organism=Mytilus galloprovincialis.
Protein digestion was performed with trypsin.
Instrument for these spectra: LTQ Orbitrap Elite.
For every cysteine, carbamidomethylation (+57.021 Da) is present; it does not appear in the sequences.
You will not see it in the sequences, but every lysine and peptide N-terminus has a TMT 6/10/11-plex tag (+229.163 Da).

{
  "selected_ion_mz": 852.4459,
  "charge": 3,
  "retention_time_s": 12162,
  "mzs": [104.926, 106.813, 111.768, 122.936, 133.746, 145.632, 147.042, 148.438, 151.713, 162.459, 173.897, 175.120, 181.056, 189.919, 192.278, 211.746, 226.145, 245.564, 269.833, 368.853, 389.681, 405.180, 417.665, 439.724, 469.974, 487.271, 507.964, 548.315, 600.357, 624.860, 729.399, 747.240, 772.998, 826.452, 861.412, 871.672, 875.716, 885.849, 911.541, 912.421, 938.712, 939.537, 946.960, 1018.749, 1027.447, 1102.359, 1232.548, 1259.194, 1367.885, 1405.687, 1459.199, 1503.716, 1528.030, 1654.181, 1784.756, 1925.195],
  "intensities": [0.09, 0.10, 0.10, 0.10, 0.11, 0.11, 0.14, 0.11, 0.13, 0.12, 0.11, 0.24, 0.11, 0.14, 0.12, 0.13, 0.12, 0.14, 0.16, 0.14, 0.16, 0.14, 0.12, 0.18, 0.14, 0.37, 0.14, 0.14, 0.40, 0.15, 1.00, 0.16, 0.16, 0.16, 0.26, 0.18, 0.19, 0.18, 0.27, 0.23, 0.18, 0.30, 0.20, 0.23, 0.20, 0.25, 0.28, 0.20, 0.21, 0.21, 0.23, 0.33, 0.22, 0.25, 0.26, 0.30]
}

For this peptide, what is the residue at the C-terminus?
The residue is arginine (R).

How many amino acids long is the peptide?
The peptide has 19 residues.

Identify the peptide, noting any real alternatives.
- EQIEPILASLNEQWEELER (secure, 99%)

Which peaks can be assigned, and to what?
{"y1": 175.120, "y6": 861.412, "y9": 1232.548, "y12": 1503.716, "b2": 487.271, "b3": 600.357, "b4": 729.399, "b5": 826.452, "b6": 939.537, "a6": 911.541}